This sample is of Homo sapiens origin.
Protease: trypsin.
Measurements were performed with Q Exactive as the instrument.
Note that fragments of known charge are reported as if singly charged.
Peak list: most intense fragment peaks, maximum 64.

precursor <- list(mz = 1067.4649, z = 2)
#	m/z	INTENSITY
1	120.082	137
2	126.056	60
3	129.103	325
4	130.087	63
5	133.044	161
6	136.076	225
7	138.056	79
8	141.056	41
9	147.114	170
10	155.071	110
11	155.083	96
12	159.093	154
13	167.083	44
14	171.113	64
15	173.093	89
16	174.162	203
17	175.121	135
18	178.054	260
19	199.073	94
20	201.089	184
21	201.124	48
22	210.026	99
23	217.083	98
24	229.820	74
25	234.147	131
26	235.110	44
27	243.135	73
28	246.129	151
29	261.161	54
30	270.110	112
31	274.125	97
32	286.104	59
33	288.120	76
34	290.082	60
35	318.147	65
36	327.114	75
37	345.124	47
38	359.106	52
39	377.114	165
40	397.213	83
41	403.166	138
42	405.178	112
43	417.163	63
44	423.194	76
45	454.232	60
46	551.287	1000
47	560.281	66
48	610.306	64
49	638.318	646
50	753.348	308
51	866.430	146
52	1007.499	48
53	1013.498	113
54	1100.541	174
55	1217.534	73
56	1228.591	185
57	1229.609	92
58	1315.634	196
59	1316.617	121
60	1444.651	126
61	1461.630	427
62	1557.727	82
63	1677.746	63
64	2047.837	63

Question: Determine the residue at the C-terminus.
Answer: Lysine, i.e. K.

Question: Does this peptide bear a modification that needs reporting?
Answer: Yes - carbamidomethylation on C5.

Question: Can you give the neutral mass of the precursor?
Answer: Subtract 1.00728 from the m/z and multiply the result by 2: 2132.915 Da.

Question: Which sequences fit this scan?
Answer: AESEC[Carbamidomethyl]LESGASFLDSPGYSK (prob. 99%)

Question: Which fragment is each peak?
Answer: 120.08 imm F, 129.10 y1-H2O, 130.09 y1-NH3, 133.04 imm C(cam), 136.08 imm Y, 147.11 y1, 155.08 int. PG, 173.09 a2, 199.07 int. ES-H2O, 201.09 b2, 217.08 int. ES, 234.15 y2, 235.11 int. SF, 243.14 int. LE, 246.13 int. C[Carbamidomethyl]L-CO, 261.16 int. FL, 270.11 b3-H2O, 274.13 int. C[Carbamidomethyl]L, 288.12 b3, 290.08 int. EC[Carbamidomethyl], 318.15 int. PGY, 359.11 int. SEC[Carbamidomethyl]-H2O, 377.11 int. SEC[Carbamidomethyl], 397.21 y3, 403.17 int. EC[Carbamidomethyl]L, 405.18 int. SPGY, 417.16 b4, 454.23 y4, 551.29 y5, 638.32 y6, 753.35 y7, 866.43 y8, 1013.50 y9, 1100.54 y10, 1228.59 y12, 1315.63 y13, 1444.65 y14

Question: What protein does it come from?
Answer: Rho GTPase-activating protein 32 (ARHGAP32, A7KAX9), residues 807 to 826.

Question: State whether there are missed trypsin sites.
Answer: There are none.

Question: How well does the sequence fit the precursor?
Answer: Error -2.6 ppm vs. calculated m/z 1067.4677.